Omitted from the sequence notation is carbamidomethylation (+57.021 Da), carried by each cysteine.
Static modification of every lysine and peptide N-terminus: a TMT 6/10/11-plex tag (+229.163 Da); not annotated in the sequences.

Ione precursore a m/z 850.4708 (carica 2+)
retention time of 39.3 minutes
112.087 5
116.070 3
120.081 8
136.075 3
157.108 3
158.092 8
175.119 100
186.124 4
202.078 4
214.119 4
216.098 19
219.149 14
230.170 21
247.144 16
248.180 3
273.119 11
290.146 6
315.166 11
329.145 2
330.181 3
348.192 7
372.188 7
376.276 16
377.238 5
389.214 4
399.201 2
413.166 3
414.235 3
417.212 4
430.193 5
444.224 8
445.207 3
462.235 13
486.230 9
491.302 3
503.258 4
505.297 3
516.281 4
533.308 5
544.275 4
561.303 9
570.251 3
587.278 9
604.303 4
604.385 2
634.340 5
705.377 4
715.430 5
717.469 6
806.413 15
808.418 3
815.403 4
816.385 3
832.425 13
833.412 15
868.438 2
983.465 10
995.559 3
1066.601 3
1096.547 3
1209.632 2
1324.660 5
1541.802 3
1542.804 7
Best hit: FQEAYDLLDK - high
Elemental formula: C73[13C]8H124N14[15N]2O23 | Monoisotopic mass: 1698.9234 Da | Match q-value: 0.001 | Observed mass: 1698.927 Da | Order taken from the database: none
Peak assignments: y1 (376.276), y2 (491.302), y3 (604.385), y4 (717.469), y6 (995.559), y7 (1066.601), b1 (377.238), b2 (505.297), b3 (634.340), b4 (705.377), b5 (868.438), b6 (983.465), b7 (1096.547), b8 (1209.632), b9 (1324.660), imm(F) (120.081), imm(Y) (136.075), tag ion (230.170)

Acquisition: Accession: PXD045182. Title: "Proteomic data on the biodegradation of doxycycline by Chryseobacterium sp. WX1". Sample: Chryseobacterium sp. P567. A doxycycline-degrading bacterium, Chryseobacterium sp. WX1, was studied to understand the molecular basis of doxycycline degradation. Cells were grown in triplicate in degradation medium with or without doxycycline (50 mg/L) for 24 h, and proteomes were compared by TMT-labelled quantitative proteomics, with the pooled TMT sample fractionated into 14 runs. Experimental condition: strain: WX1; material: cells; time: 24 h; medium: doxycycline degradation medium. Peptides were produced with trypsin as the protease. The measurements used Orbitrap Exploris 480 as the mass spectrometer and HCD for fragmentation.